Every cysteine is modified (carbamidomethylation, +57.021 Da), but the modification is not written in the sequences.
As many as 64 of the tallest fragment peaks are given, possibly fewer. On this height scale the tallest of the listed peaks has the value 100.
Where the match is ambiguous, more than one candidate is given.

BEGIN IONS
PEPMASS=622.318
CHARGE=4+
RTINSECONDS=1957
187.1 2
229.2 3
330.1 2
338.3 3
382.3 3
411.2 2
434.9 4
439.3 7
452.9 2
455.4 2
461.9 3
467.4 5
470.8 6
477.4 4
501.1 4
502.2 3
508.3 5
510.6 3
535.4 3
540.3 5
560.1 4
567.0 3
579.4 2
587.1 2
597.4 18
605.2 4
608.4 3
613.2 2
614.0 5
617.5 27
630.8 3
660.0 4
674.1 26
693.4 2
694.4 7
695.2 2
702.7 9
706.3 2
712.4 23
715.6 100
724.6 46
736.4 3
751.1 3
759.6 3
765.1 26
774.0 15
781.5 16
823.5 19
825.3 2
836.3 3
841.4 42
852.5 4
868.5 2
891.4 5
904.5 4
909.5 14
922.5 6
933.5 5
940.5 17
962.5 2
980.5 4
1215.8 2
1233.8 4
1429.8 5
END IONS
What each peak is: y2+ +YR (338.3), y3+ +T (439.3), y4+ +T (540.3), y5+ +G (597.4), y6+ +D (712.4), y7+ +E (841.4), y8+ +V (940.5), y8++ (470.8), b3+ +TID (330.1), b6+ +LHR (736.4), b8+ +PA (904.5), b8++ (452.9), b11+ +VDD (1233.8), b11++ (617.5), b12++ +L (674.1), b13++ +T (724.6), b14++ +V (774.0), y5-H2O+ (579.4), y6-H2O+ (694.4), y8-H2O+ (922.5), b13-H2O+ (1429.8), b13-H2O++ (715.6), b14-H2O++ (765.1), a2+ (187.1), b15++ or y7-H2O+ (823.5), y6-H2O+ iso1 (695.2)
Best hit: TIDLHRPAVDDLTVVEDGTTYR 99%
Modified residues: none | Calculated monoisotopic mass: 2485.2449 Da | Bonds covered: 13 of 21 | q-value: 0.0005 | Order not shown by the fragments: T1-D3, L4-R6, P7-A8, V9-D11, Y21-R22

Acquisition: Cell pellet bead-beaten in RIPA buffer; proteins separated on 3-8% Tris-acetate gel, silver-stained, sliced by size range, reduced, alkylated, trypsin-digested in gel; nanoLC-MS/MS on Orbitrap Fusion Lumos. Sample conditions: run type: fraction series; organism: Candidatus Nanohaloarchaeum antarcticus with Halorubrum lacusprofundi (enrichment co-culture); material: cells (whole cell protein extract); extract: SDS-PAGE gel slice, in-gel trypsin digest; fraction: gel slice 175-315 kDa. Protein cleavage by trypsin. Instrument = Orbitrap Fusion Lumos. Fragments were measured at unit resolution, so match them within 0.5 m/z.